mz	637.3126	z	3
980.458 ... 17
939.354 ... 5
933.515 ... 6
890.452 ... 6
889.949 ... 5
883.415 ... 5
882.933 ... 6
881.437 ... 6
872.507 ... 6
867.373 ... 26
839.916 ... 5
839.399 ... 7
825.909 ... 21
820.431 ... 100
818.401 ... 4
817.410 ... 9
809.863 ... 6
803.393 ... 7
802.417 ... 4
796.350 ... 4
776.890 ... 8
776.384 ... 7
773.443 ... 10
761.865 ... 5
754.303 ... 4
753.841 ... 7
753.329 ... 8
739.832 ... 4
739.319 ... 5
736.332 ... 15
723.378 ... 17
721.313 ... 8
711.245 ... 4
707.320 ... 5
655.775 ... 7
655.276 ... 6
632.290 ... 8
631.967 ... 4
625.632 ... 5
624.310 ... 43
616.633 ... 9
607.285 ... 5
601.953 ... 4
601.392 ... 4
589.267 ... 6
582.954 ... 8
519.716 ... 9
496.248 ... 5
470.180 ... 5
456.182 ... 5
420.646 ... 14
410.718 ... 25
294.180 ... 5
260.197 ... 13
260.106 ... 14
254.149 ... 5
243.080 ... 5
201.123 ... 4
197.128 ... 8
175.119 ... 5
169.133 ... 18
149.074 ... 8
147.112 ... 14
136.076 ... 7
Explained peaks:
147.112  y1
260.197  y2
601.392  y5
773.443  y7
872.507  y8
776.384  y14^2
825.909  y15^2
889.949  y16^2
260.106  b2
711.245  b6
939.354  b8
817.410  y15-NH3^2
881.437  y16-NH3^2
243.080  b2-NH3
776.890  y14^2 isotope
890.452  y16^2 isotope
Assignment: MQVNAEEVVVGDLVEIK and a calcium ion in place of two protons (+37.947 Da), position not fixed by the fragments [90%]
Protein: Sodium/potassium-transporting ATPase subunit alpha-3 (Atp1a3, Q6PIC6)
Protein positions: 168-184
Species: Mus musculus
Precursor neutral mass: 1908.916 Da

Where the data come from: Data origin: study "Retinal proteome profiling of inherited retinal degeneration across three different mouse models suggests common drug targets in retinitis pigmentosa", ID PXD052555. The sample under study is from Mus musculus. Digestion enzyme: trypsin. Note that the data were acquired on Q Exactive with HCD fragmentation.